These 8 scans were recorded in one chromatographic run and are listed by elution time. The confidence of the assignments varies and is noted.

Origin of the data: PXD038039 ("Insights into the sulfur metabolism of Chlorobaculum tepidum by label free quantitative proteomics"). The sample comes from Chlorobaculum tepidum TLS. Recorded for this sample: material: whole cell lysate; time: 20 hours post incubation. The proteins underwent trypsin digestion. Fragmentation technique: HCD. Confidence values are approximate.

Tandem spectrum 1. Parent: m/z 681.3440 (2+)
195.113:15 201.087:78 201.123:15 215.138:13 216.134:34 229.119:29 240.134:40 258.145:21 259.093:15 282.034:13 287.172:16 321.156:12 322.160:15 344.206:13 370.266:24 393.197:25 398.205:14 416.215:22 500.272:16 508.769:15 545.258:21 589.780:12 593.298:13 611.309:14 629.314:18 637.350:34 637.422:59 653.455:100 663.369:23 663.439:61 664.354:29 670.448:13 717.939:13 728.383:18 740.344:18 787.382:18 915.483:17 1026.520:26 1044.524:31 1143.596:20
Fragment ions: no ion series assigned
Possible peptides: none found
Measured neutral mass: 1360.673 Da

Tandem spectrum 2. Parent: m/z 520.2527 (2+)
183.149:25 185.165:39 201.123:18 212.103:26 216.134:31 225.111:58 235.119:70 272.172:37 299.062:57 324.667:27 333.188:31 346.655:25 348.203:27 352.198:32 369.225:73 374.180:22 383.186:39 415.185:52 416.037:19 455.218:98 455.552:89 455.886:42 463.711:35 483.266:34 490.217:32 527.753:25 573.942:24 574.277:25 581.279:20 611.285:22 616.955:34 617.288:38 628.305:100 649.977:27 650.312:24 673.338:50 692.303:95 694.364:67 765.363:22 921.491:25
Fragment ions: no ion series assigned
Possible peptides: unassigned
Measured neutral mass: 1038.491 Da

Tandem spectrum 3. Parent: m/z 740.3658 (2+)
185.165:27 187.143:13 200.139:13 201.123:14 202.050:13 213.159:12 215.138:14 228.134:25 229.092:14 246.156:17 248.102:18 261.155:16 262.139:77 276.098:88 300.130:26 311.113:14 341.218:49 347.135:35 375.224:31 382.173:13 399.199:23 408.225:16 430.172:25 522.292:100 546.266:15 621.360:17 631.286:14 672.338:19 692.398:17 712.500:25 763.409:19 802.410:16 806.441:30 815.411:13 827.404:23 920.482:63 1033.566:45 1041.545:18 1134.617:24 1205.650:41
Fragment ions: no ion series assigned
Possible peptides: unknown
Measured neutral mass: 1478.717 Da

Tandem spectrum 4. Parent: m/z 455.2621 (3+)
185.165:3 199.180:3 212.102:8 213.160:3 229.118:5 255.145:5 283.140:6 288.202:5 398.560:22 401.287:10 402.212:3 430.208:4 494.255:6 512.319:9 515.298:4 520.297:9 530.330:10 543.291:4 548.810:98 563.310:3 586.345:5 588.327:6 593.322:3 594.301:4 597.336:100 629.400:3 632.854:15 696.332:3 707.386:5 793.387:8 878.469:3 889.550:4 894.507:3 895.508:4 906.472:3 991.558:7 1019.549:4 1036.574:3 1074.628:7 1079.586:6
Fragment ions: no ion series assigned
Possible peptides: unidentified
Measured neutral mass: 1362.764 Da

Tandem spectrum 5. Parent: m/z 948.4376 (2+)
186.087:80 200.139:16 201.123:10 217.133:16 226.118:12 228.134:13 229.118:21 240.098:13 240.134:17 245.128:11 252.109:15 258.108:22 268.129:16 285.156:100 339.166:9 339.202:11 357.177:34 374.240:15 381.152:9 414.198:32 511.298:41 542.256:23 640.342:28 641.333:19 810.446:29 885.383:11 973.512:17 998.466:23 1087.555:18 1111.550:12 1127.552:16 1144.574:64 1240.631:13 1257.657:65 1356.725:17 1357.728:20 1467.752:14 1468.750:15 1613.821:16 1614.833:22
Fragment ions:
200.14 → y2-H2O
201.12 → y2-NH3
240.10 → b3-H2O
258.11 → b3
339.17 → b4-H2O
357.18 → b4
414.20 → b5
Possible peptides:
1. ADAVGIIGEINSDEM(+15.99)M(+15.99)AK | 0.50
Measured neutral mass: 1894.861 Da

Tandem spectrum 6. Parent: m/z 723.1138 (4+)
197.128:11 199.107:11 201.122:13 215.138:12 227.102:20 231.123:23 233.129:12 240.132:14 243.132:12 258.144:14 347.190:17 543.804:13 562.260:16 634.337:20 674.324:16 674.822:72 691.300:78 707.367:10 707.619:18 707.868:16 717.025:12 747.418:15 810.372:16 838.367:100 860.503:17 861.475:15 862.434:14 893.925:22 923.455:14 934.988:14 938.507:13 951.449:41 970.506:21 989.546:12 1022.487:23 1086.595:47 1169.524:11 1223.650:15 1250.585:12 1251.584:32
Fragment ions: no ion series assigned
Possible peptides: unknown
Measured neutral mass: 2888.426 Da
Several fragments fit a peptide of similar m/z: RFEEEFLAM(+15.99)LEQKHPEILSSIAEK (4+, m/z 723.37): y3 347.19, b4 562.26, y6 634.34, b5 691.30, b6 838.37, y8 860.50, y9 989.55, b9 1169.52

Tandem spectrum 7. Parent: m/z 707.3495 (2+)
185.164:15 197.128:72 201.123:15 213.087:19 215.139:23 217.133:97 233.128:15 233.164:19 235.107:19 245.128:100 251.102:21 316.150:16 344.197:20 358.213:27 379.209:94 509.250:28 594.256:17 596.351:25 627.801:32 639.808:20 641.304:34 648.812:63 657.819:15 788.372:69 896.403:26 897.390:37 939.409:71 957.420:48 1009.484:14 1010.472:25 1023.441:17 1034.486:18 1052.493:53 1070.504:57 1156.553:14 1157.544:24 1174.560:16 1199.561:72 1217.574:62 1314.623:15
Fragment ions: no ion series assigned
Possible peptides: unidentified
Measured neutral mass: 1412.684 Da

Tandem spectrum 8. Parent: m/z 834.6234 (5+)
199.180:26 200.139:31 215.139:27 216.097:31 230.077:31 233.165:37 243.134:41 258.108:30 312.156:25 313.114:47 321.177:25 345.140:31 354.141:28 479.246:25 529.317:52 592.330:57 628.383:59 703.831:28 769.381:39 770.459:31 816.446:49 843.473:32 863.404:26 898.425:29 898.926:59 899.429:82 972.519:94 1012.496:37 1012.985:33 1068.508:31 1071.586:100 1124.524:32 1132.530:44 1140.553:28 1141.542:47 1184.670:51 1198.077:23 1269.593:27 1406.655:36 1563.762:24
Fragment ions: no ion series assigned
Possible peptides: no reliable match
Measured neutral mass: 4168.081 Da